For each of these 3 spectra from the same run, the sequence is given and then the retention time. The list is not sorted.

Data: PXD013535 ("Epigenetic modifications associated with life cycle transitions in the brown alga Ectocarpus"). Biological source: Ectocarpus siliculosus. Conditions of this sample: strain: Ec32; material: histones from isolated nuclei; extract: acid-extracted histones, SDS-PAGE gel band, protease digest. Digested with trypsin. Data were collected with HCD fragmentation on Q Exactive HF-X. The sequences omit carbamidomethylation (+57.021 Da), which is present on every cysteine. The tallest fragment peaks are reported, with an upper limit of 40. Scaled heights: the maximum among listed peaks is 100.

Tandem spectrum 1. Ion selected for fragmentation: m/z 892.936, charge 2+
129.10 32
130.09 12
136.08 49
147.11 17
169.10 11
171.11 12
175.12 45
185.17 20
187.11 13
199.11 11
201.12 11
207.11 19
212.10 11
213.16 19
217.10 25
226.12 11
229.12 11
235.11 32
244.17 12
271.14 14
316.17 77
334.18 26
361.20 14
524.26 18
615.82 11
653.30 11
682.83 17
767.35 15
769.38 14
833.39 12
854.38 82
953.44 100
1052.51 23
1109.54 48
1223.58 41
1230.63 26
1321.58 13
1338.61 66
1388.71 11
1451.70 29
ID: FSVLDNGVVSNEYWR, probability 99%
Marked peaks:
ion	m/z
y1	175.12
y2	361.20
y3	524.26
y4	653.30
y5	767.35
y6	854.38
y7	953.44
y8	1052.51
y9	1109.54
y10	1223.58
y11	1338.61
y12	1451.70
b2	235.11
b3	334.18
y11-NH3	1321.58
b2-H2O	217.10
b3-H2O	316.17
a2	207.11
int SV-H2O	169.10
int VL-CO	185.17
int SV	187.11
int LD-CO	201.12
int VL	213.16
int LD	229.12
int NGV	271.14
imm. Y	136.08
tR = 77.8 min

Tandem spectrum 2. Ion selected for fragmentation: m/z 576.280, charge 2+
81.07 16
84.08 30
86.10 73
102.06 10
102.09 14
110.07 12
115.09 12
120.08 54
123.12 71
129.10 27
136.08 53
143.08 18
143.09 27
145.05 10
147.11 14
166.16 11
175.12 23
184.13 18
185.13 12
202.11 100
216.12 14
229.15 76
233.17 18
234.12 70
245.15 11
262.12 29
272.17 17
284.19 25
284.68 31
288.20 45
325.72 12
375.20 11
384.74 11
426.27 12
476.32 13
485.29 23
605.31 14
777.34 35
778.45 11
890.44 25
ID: NFIGDAMDIR, probability 99%
Marked peaks:
ion	m/z
y1	175.12
y2	288.20
y5	605.31
y8	890.44
b2	262.12
b3	375.20
a2	234.12
imm. L/I	86.10
imm. F	120.08
tR = 65.5 min

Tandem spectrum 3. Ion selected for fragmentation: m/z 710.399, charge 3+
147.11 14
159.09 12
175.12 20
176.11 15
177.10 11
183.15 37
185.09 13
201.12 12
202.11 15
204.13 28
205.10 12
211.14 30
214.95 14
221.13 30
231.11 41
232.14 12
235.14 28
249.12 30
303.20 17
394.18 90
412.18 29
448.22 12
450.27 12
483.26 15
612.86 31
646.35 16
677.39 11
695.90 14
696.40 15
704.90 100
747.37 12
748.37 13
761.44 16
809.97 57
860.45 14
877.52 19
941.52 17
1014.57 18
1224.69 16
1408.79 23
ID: FTYVPLPSPLHSLAGVFVGK, probability 99%
Marked peaks:
ion	m/z
y1	147.11
y2	204.13
y3	303.20
y4	450.27
y7	677.39
y9	877.52
y10	1014.57
y12	1224.69
y12++	612.86
y14	1408.79
y14++	704.90
y15++	761.44
y16++	809.97
b2	249.12
b3	412.18
y14-H2O++	695.90
b2-H2O	231.11
b3-H2O	394.18
a2	221.13
int PL-CO	183.15
int PS	185.09
int SL	201.12
int PL	211.14
y14-H2O++ M+1	696.40
tR = 90.1 min